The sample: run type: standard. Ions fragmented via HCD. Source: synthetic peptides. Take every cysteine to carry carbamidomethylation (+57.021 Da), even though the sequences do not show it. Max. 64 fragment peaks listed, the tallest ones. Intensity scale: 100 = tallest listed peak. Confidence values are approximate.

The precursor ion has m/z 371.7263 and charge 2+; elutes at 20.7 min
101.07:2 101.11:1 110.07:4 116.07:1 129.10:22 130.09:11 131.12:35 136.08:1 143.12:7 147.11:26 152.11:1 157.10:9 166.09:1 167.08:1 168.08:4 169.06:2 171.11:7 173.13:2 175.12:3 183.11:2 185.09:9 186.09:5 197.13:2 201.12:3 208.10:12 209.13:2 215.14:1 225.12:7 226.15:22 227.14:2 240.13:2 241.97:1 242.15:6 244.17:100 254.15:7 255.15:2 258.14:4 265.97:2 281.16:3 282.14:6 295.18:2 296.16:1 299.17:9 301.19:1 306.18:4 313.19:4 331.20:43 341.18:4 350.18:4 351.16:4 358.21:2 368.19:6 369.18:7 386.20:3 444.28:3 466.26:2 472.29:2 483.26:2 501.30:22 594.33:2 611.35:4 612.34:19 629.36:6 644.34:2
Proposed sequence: LQGISPK (confidence 0.99)
Modified residues: none; Elemental formula: C33H59N9O10; Mass error: -0.6 ppm; Bonds covered: 6 of 6
Assigned peaks:
147.11  y1+ +K
244.17  y2+ +P
331.20  y3+ +S
444.28  y4+ +I
501.30  y5+ +G
629.36  y6+ +Q
242.15  b2+ +LQ
299.17  b3+ +G
129.10  y1-H2O+
130.09  y1-NH3+
226.15  y2-H2O+
227.14  y2-NH3+
313.19  y3-H2O+
611.35  y6-H2O+
612.34  y6-NH3+
306.18  y6-H2O++
225.12  b2-NH3+
281.16  b3-H2O+
282.14  b3-NH3+
143.12  internal GI-CO
157.10  internal SP-CO
167.08  internal SP-H2O
171.11  internal GI
173.13  internal IS-CO
183.11  internal IS-H2O
185.09  internal SP
186.09  internal QG
201.12  internal IS
240.13  internal GIS-H2O
258.14  internal GIS
386.20  internal QGIS
101.07  imm Q
101.11  imm K